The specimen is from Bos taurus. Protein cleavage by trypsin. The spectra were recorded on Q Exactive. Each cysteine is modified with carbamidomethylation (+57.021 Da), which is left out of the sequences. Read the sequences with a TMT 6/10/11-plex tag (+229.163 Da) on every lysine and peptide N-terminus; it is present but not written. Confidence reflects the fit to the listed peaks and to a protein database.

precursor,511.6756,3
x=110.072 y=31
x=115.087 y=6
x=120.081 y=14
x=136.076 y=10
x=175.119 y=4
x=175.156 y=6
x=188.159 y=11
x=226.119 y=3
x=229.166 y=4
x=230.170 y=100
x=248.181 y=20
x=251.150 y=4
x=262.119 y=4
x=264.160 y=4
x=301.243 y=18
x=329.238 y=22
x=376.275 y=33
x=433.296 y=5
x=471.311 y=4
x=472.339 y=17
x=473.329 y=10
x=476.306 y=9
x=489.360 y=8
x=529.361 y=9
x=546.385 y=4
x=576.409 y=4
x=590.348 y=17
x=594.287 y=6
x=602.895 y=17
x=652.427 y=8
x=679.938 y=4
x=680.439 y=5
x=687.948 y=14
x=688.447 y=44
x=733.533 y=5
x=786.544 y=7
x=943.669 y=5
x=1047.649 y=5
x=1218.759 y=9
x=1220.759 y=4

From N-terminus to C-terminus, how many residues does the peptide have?
The peptide has 7 residues.

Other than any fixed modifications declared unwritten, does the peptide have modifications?
No, none.

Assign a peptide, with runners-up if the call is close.
VFNPIKK
Match confidence: 99%

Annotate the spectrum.
* 376.275 = y1
* 733.533 = y2
* 943.669 = y4
* 472.339 = y4++
* 529.361 = y5++
* 602.895 = y6++
* 329.238 = b1
* 476.306 = b2
* 590.348 = b3
* 301.243 = a1
* 120.081 = F immonium
* 230.170 = intact tag

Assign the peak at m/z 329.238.
Ion b1 is the peak at m/z 329.238: the first residue (V), charge 1+.

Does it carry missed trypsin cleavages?
1 altogether: after K6.